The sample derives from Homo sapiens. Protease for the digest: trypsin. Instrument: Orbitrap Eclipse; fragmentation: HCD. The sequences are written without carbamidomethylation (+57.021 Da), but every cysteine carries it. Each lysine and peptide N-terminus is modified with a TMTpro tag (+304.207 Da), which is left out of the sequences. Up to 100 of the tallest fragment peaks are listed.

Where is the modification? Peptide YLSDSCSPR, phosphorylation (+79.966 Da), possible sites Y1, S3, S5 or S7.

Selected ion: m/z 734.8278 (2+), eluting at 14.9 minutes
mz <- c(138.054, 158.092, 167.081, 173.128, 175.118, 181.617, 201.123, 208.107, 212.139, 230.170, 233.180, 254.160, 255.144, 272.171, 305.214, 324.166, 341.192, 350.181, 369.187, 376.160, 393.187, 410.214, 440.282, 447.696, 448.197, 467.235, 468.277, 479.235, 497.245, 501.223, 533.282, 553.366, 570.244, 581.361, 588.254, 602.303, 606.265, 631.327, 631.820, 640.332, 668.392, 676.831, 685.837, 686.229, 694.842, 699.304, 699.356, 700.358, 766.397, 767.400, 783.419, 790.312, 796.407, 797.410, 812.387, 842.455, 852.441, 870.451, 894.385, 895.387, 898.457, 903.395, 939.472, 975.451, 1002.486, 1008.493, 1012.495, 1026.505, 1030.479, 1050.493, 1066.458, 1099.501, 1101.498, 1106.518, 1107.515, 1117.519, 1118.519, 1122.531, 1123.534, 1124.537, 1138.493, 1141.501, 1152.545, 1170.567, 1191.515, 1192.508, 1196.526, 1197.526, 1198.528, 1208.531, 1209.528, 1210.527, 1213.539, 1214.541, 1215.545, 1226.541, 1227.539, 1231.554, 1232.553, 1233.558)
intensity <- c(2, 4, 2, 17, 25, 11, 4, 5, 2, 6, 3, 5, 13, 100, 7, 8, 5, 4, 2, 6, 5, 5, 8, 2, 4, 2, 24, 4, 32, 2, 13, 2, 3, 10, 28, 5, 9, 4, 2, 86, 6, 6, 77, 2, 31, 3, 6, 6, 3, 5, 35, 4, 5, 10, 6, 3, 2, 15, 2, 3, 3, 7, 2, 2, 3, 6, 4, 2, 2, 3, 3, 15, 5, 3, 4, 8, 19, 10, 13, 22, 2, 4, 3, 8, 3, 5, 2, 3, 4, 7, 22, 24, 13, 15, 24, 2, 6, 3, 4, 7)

S7 accounts for b5 at 870.451 and b6 at 1030.479, which S5 cannot do. Ion(s) b3 at 668.392, b4 at 783.419 and b5 at 870.451: match for S7, no match for S3. Supporting ion data: b1 at 468.277, b4 at 783.419 and b5 at 870.451. Fit: S7, not Y1. Position of the modification: S7. Written out: YLSDSCS[+79.9663]PR.

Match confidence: very strong, 99%
Annotated peaks: {"y1-NH3": 158.092, "y1": 175.118, "y2-H2O": 254.160, "y2-NH3": 255.144, "y2": 272.171, "cleaved tag": 305.214, "y3-H3PO4": 341.192, "a1": 440.282, "b1": 468.277, "y4-H3PO4": 501.223, "a2": 553.366, "b2": 581.361, "y5-H3PO4": 588.254, "b3": 668.392, "precursor-H3PO4²⁺": 685.837, "y5": 686.229, "b4": 783.419, "y7-H3PO4": 790.312, "a5": 842.455, "b5-H2O": 852.441, "b5": 870.451, "y8-H3PO4": 903.395, "a6": 1002.486, "b6": 1030.479, "b7-H3PO4": 1099.501}